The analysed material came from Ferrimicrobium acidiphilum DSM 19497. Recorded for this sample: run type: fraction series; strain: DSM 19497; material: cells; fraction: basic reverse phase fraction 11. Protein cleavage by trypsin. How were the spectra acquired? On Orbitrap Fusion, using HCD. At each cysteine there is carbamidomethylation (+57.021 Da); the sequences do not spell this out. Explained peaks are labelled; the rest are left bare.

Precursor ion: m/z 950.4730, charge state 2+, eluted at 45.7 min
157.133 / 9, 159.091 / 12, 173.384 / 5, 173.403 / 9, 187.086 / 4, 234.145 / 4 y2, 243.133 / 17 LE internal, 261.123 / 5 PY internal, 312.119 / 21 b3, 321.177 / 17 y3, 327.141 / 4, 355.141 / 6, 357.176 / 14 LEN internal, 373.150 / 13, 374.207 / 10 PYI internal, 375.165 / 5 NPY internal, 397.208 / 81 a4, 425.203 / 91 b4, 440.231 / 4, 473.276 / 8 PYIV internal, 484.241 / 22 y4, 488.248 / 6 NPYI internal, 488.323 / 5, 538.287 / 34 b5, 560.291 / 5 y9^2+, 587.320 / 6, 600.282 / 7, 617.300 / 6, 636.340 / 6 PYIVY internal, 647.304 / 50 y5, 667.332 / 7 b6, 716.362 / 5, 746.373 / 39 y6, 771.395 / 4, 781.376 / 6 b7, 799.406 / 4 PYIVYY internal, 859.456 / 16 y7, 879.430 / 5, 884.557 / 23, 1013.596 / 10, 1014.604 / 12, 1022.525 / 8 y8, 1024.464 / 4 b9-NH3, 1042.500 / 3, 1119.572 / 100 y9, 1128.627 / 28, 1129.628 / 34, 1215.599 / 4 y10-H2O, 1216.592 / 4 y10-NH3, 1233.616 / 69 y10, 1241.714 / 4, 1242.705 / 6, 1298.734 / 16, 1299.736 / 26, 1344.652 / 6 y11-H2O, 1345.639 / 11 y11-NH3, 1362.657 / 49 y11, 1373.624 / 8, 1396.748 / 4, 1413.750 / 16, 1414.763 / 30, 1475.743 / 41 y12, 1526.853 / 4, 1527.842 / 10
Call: (pyro)-QEAILENPYIVYYSSK (prob. 99%)
Explained intensity: 69% | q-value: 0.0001 | Organism: Ferrimicrobium acidiphilum | Observed mass: 1898.931 Da | Residues whose order the peaks leave open: Q1-A3, S15-K16